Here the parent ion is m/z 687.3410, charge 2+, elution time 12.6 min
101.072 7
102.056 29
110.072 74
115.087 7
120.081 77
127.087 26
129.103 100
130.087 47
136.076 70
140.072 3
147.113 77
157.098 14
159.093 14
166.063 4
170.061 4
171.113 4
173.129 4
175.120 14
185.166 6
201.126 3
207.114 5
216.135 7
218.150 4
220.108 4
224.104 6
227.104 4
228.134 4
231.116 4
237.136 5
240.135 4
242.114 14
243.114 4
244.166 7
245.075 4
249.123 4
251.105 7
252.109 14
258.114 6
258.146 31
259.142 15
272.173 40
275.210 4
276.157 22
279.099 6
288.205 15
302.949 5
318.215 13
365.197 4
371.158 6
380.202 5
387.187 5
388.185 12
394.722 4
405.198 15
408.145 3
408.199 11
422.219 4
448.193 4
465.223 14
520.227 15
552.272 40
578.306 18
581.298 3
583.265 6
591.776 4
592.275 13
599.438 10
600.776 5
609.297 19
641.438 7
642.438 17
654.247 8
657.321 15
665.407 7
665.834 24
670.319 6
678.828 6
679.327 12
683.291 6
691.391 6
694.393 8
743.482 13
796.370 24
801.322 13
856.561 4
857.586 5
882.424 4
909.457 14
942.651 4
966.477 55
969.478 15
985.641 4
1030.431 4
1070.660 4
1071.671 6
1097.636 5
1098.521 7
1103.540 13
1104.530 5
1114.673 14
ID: (carb)-INHGILYDEEK
Confidence: 0.99
Mods: carbamylation on the N-terminus
Elemental formula: C60H92N16O21
Explained intensity: 57%
Backbone bonds with an ion: 10 of 10
Precursor neutral mass: 1372.667 Da
Explained peaks: immonium E = 102.056; immonium H = 110.072; a1 = 129.103; y1-NH3 = 130.087; immonium Y = 136.076; y1 = 147.113; b1 = 157.098; int GI = 171.113; int YD-CO = 251.105; int NH = 252.109; y2-H2O = 258.146; y2 = 276.157; int YD = 279.099; a3 = 380.202; y3-H2O = 387.187; y3 = 405.198; int YDE = 408.145; b3 = 408.199; int NHGI = 422.219; b4-NH3 = 448.193; b4 = 465.223; y4 = 520.227; y9^2+ = 552.272; b5 = 578.306; y10-NH3^2+ = 600.776; y10^2+ = 609.297; parent-NH3^2+ = 678.828; y5 = 683.291; b6 = 691.391; y6 = 796.370; y7 = 909.457; y8 = 966.477; b8 = 969.478; b9 = 1098.521; y9 = 1103.540

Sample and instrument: The specimen is from Homo sapiens. Protease: trypsin. The fragmentation method was HCD.